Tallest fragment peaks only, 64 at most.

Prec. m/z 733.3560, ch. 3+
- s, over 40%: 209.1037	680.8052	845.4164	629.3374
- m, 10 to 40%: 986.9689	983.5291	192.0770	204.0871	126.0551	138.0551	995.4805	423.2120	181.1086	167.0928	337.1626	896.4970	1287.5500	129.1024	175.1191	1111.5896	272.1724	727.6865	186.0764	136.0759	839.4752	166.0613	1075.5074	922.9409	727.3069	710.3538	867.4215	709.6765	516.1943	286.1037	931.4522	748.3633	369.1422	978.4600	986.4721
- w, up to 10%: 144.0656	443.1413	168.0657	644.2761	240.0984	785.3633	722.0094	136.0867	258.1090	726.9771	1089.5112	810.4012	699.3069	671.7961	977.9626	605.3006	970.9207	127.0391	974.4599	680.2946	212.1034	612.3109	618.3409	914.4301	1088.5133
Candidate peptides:
  AHQQNAENH[Carbamidomethyl]QSGPIPGGSGVR [70%]
Assigned peaks: [(209.1037, "b2"), (629.3374, "y7"), (986.9689, "y19-NH3++"), (983.5291, "y11"), (995.4805, "y19++"), (181.1086, "a2"), (337.1626, "b3"), (896.4970, "y10"), (175.1191, "y1"), (1111.5896, "y12"), (727.6865, "precursor-NH3+++"), (839.4752, "y9"), (922.9409, "y18-NH3++"), (710.3538, "y14++"), (867.4215, "y17++"), (709.6765, "y20+++"), (931.4522, "y18++"), (986.4721, "y19-H2O++"), (785.3633, "b14++"), (810.4012, "y16++"), (680.2946, "b12++"), (212.1034, "PGG internal"), (612.3109, "y7-NH3")]

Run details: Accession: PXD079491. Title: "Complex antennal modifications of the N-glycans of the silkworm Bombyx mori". The material is from Bombyx mori. Sample details: extract: HILIC glycopeptide enrichment, trypsin in-solution digest. Enzyme: trypsin. Fragmentation by HCD; spectra measured on Q Exactive HF.